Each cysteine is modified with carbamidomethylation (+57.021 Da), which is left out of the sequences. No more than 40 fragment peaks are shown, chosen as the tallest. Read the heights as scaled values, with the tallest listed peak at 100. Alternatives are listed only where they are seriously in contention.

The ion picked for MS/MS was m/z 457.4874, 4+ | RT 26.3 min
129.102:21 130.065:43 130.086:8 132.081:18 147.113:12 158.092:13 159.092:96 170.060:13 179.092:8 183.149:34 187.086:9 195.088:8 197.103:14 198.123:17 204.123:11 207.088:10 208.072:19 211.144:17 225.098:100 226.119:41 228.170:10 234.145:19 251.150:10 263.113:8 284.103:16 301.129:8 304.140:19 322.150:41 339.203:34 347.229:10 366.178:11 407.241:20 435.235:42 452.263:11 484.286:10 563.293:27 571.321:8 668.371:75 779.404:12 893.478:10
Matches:
  SHPIQWNAPQPSHISK (very strong)
Formula: C82H123N25O23
Calculated mass: 1825.9224 Da
Precursor mass error: -1.0 ppm
Intensity explained: 78%
Source protein: Fibronectin (FN1, P02751)
Location: 625-640
Neutral mass: 1825.920 Da
Residues whose order the peaks leave open: S1-H2, W6-A8, P9-Q10
Peak labels: 129.102 -> y1-H2O | 130.086 -> y1-NH3 | 147.113 -> y1 | 159.092 -> imm(W) | 183.149 -> int PI-CO | 197.103 -> a2 | 198.123 -> int PQ-CO | 207.088 -> b2-H2O | 211.144 -> int PI | 225.098 -> b2 | 226.119 -> int PQ | 234.145 -> y2 | 251.150 -> int HI | 301.129 -> int WN | 304.140 -> b3-H2O | 322.150 -> b3 | 339.203 -> int PIQ | 347.229 -> y3 | 407.241 -> a4 | 435.235 -> b4 | 484.286 -> y4 | 563.293 -> b5 | 571.321 -> y5 | 668.371 -> y6 | 779.404 -> y7-NH3 | 893.478 -> y8

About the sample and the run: The sample was taken from Homo sapiens. Experimental condition: health: Merkel cell carcinoma; material: extracellular vesicles (exosomes) from cell culture; strain: MCC13. Fragmentation method: HCD.